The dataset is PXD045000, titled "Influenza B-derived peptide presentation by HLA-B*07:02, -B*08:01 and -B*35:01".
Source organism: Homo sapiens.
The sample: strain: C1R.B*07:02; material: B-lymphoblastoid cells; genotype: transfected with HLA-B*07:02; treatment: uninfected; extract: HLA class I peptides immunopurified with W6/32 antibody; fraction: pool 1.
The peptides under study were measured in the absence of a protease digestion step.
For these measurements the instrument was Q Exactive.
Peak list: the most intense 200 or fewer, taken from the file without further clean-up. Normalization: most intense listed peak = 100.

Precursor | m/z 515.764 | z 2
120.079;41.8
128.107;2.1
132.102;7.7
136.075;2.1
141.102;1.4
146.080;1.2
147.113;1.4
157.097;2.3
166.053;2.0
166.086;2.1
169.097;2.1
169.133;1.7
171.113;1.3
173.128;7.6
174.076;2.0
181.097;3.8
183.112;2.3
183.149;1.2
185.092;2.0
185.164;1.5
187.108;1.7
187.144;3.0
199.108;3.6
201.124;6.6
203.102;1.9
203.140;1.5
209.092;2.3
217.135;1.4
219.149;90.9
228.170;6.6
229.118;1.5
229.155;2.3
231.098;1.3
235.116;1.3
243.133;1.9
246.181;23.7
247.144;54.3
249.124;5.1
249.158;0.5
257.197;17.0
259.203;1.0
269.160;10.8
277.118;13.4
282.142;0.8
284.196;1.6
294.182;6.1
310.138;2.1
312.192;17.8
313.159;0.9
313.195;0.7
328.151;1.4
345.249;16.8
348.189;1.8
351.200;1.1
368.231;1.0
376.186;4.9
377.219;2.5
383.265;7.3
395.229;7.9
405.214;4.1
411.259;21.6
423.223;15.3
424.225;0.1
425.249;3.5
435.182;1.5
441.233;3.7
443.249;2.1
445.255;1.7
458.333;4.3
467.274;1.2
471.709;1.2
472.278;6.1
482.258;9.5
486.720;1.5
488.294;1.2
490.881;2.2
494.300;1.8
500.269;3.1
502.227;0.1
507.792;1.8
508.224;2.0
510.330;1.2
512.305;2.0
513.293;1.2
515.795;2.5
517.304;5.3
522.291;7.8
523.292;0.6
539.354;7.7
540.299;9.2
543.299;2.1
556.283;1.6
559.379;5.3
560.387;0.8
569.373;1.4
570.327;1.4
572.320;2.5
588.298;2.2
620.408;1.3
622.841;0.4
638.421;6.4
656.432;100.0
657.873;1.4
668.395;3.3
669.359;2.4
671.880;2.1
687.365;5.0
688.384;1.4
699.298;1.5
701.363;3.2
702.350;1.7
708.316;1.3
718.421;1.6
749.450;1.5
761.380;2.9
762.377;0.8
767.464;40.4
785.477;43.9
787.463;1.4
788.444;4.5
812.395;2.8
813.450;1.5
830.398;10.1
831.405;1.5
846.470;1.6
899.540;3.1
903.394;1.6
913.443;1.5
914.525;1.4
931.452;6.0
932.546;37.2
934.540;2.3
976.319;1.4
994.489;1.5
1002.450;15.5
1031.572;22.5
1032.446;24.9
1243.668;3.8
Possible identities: {"VTEEFGVHL": "90%"}
Chemical formula: C47H71N11O15
Calculated mass: 1029.5131 Da
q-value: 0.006
Organism: Homo sapiens
Residues whose order the peaks leave open: none
Peak labels: y1 (132.10), y2 (269.16), y3 (368.23), y4 (425.25), y5 (572.32), y6 (701.36), y7 (830.40), y8 (931.45), b2 (201.12), y7-H2O (812.40), y8-H2O (913.44), b2-H2O (183.11), a2 (173.13), Imm-F (120.08), y7 M+1 (831.41)